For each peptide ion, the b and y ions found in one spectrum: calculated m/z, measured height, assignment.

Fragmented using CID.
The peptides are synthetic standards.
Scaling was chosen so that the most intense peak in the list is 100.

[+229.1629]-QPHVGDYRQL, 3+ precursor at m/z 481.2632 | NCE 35
• 296.674/100 [b3^2]
• 346.208/27 [b4^2]
• 358.229/26 [b1]
• 374.719/9 [b5^2]
• 416.262/4 [y3]
• 425.725/16 [y7^2]
• 432.232/49 [b6^2]
• 455.282/7 [b2]
• 513.764/1 [b7^2]
• 542.780/4 [y9^2]
• 579.325/51 [y4]
• 591.815/9 [b8^2]
• 592.340/56 [b3]
• 655.844/4 [b9^2]
• 694.352/11 [y5]
• 751.373/79 [y6]
• 850.442/34 [y7]

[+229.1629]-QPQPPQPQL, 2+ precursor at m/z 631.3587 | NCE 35
• 357.213/59 [y3]
• 358.229/19 [b1]
• 485.272/1 [y4]
• 582.325/6 [y5]
• 583.340/63 [b3]
• 679.377/55 [y6]
• 680.393/21 [b4]
• 904.489/15 [y8]
• 905.504/100 [b6]

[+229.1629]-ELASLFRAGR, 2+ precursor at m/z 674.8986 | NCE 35
• 303.178/24 [y3]
• 359.213/71 [b1]
• 360.219/12 [y6^2]
• 459.279/12 [y4]
• 472.297/59 [b2]
• 495.796/100 [y9^2]
• 523.813/47 [b7^2]
• 543.334/47 [b3]
• 559.332/18 [b8^2]
• 587.843/65 [b9^2]
• 606.347/29 [y5]
• 630.366/76 [b4]
• 719.431/41 [y6]
• 743.450/35 [b5]
• 806.463/35 [y7]
• 877.500/35 [y8]
• 890.518/29 [b6]
• 990.584/65 [y9]
• 1046.620/24 [b7]
• 1117.657/6 [b8]
• 1174.678/41 [b9]

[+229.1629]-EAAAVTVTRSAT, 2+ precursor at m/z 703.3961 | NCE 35
• 359.213/35 [b1]
• 368.203/1 [y7^2]
• 417.738/4 [y8^2]
• 430.250/29 [b2]
• 434.236/4 [y4]
• 453.256/2 [y9^2]
• 488.775/3 [y10^2]
• 501.287/37 [b3]
• 524.293/1 [y11^2]
• 535.283/18 [y5]
• 564.832/51 [b9^2]
• 572.324/52 [b4]
• 608.348/26 [b10^2]
• 634.352/24 [y6]
• 643.867/100 [b11^2]
• 671.393/68 [b5]
• 735.400/22 [y7]
• 772.440/32 [b6]
• 834.468/22 [y8]
• 871.509/30 [b7]
• 905.505/24 [y9]
• 972.556/10 [b8]
• 976.542/28 [y10]
• 1047.579/44 [y11]
• 1128.657/1 [b9]

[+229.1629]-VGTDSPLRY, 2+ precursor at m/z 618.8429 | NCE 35
• 329.239/6 [b1]
• 338.182/1 [y2]
• 386.260/2 [b2]
• 454.727/4 [y8^2]
• 487.308/2 [b3]
• 528.306/25 [b8^2]
• 548.319/4 [y4]
• 602.335/100 [b4]
• 635.351/98 [y5]
• 689.367/13 [b5]
• 750.378/1 [y6]
• 851.426/2 [y7]
• 899.504/6 [b7]
• 908.447/12 [y8]

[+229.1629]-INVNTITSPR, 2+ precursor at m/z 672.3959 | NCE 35
• 272.172/11 [y2]
• 343.254/37 [b1]
• 359.204/8 [y3]
• 457.297/37 [b2]
• 460.251/8 [y4]
• 556.366/23 [b3]
• 573.336/12 [y5]
• 771.456/41 [b5]
• 788.426/33 [y7]
• 884.540/37 [b6]
• 887.495/22 [y8]
• 985.588/33 [b7]
• 1001.537/100 [y9]
• 1072.620/23 [b8]
• 1169.673/7 [b9]

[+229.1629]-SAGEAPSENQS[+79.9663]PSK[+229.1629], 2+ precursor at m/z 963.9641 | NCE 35
• 317.202/3 [b1]
• 376.276/15 [y1]
• 388.239/5 [b2]
• 445.261/6 [b3]
• 463.308/4 [y2]
• 560.361/100 [y3]
• 574.303/33 [b4]
• 593.271/2 [y8^2]
• 641.798/2 [y9^2]
• 645.341/52 [b5]
• 677.316/4 [y10^2]
• 727.359/3 [y4]
• 741.837/3 [y11^2]
• 742.393/3 [b6]
• 770.348/2 [y12^2]
• 829.425/6 [b7]
• 855.417/5 [y5]
• 1072.511/9 [b9]
• 1185.535/14 [y8]
• 1200.569/9 [b10]
• 1282.588/20 [y9]
• 1353.625/8 [y10]
• 1367.568/2 [b11]
• 1464.620/1 [b12]
• 1539.689/2 [y12]
• 1551.653/2 [b13]
• 1610.726/2 [y13]

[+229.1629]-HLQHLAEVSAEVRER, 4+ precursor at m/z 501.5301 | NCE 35
• 175.119/4 [y1]
• 230.635/4 [y3^2]
• 249.148/4 [b4^3]
• 280.169/20 [y4^2]
• 304.162/1 [y2]
• 304.690/7 [b3^2]
• 344.690/1 [y5^2]
• 358.856/1 [y9^3]
• 367.229/8 [b1]
• 373.219/41 [b4^2]
• 380.209/1 [y6^2]
• 415.570/10 [b9^3]
• 420.230/1 [y11^3]
• 423.725/4 [y7^2]
• 429.761/16 [b5^2]
• 460.263/3 [y3]
• 465.280/20 [b6^2]
• 465.916/20 [y12^3]
• 473.259/20 [y8^2]
• 480.313/17 [b2]
• 482.263/3 [b11^3]
• 508.602/1 [y13^3]
• 515.286/2 [b12^3]
• 529.801/9 [b7^2]
• 537.781/20 [y9^2]
• 546.297/4 [y14^3]
• 559.331/5 [y4]
• 567.320/2 [b13^3]
• 573.299/100 [y10^2]
• 579.335/3 [b8^2]
• 608.372/25 [b3]
• 610.334/8 [b14^3]
• 622.851/2 [b9^2]
• 629.841/57 [y11^2]
• 658.370/2 [b10^2]
• 698.371/23 [y12^2]
• 722.891/12 [b11^2]
• 745.431/6 [b4]
• 762.400/1 [y13^2]
• 818.942/2 [y14^2]
• 846.443/1 [y7]